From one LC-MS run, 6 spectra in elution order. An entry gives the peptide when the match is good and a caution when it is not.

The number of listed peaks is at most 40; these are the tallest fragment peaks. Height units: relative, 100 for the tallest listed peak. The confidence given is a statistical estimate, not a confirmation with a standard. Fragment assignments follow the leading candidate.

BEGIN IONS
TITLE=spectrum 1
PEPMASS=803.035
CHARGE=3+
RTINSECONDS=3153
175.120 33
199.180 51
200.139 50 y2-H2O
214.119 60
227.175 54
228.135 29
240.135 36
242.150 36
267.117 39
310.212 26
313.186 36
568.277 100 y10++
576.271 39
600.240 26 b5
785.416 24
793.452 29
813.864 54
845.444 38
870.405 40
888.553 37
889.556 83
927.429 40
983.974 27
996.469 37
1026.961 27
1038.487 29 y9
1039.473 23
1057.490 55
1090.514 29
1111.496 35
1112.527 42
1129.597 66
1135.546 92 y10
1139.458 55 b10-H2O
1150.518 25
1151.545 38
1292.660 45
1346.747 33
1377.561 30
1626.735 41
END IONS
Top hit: M(ox)DTHVYSGYSIPPNYDSMIAK via the M+2 peak
Probability correct: 0.60

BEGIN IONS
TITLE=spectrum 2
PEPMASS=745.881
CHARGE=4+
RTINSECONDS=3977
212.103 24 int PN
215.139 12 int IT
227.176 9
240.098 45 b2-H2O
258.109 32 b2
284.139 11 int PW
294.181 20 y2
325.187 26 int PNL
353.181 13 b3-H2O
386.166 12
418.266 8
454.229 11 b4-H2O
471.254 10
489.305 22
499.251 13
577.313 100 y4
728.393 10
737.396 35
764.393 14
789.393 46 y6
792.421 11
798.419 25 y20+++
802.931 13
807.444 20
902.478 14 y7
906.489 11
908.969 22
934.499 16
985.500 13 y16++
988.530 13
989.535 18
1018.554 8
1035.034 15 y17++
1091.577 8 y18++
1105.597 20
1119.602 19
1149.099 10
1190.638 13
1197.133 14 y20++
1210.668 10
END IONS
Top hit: EQITDPNLVNYRPIEASHLPDPWFK via the M+1 peak
Probability correct: 0.85
Explained intensity: 56%
Order not shown by the fragments: E1-Q2, I3-D5, P6-N7, N10-H18, P20-D21, P22-W23, F24-K25

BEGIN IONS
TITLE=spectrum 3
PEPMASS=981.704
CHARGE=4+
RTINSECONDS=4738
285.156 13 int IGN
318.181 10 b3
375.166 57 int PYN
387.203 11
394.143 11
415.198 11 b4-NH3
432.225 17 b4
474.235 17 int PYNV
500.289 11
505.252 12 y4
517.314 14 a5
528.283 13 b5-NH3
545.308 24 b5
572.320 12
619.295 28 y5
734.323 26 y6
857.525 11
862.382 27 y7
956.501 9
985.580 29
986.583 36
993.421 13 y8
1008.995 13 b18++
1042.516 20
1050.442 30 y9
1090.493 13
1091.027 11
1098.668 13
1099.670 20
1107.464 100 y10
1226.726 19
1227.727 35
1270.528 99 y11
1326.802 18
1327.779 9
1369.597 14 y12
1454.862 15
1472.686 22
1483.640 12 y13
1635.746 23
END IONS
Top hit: FIGNLPVAQFYHIATDNDYPYNVYGGMQDNGSWR via the M+1 peak
Probability correct: 0.85
Explained intensity: 61%
Order not shown by the fragments: F1-G3, P6-D18, Y19-Y21, G31-R34

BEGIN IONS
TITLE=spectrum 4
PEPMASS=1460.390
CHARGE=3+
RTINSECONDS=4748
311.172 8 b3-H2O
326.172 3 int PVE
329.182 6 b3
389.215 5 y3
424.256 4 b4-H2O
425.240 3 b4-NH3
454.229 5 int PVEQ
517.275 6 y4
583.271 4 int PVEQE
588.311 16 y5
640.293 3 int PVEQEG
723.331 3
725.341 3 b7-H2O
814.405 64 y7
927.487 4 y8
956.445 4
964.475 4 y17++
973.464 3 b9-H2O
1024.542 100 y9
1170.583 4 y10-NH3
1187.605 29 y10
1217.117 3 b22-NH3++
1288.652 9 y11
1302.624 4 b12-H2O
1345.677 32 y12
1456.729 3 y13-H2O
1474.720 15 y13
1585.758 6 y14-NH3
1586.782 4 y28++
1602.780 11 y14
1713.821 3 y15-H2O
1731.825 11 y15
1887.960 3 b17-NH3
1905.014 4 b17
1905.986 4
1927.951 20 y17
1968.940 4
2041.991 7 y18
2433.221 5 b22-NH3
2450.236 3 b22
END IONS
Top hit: QVTIGDETFTLDKPFLVMATQNPVEQEGTYPLPEAQVDR via the M+2 peak
Probability correct: 0.85
Explained intensity: 97%
Order not shown by the fragments: Q1-T3, I4-L11, D12-V17, M18-Q21, P23-V24, P33-E34, V37-R39

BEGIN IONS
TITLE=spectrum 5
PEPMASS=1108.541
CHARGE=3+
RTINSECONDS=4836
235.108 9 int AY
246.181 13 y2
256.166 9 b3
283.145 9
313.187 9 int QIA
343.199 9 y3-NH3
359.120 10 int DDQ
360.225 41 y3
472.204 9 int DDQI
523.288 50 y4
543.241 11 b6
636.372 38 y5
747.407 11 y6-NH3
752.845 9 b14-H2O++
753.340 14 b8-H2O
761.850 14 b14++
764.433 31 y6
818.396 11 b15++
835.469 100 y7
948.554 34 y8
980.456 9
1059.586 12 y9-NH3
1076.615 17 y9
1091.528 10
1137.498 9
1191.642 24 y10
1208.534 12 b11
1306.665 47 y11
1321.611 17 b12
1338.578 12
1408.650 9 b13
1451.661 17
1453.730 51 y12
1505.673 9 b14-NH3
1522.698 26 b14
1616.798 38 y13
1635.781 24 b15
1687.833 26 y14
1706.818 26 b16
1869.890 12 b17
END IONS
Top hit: AIADDGLDWNHISNIAYFDDQIAQLYNVK via the M+1 peak
Probability correct: 0.99
Explained intensity: 92%
Order not shown by the fragments: A1-A3, D4-G6, L7-H11, V28-K29

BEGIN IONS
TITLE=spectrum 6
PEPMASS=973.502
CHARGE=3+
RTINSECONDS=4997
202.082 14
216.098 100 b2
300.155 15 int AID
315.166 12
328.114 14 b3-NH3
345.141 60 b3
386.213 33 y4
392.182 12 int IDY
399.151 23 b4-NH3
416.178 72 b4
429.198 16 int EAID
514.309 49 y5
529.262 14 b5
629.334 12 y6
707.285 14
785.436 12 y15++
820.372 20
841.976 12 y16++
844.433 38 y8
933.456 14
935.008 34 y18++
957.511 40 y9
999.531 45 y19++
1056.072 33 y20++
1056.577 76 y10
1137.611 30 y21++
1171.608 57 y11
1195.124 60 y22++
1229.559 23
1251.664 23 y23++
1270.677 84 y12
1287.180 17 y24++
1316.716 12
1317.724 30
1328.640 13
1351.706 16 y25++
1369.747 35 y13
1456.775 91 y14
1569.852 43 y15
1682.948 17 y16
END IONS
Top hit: SQEAIDYIEGELLSVVDVINTDKGPGR via the M+1 peak
Probability correct: 0.99
Explained intensity: 89%
Order not shown by the fragments: S1-Q2, G10-E11, N20-T21, G24-R27

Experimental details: Origin (species): Maribacter sp. MAR_2009_72. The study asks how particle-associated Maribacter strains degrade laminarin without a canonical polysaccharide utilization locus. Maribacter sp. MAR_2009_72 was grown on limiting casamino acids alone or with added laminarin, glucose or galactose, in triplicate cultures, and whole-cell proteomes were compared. Recorded for this sample: strain: MAR_2009_72 (DSM 29384); material: cells; medium: HaHa_100V with 0.3 g/L casamino acids; treatment: galactose; dose: 2 g/L; time: harvest at OD600 0.25. The digesting enzyme was trypsin. The spectra come from Q Exactive HF, and fragmentation was by HCD.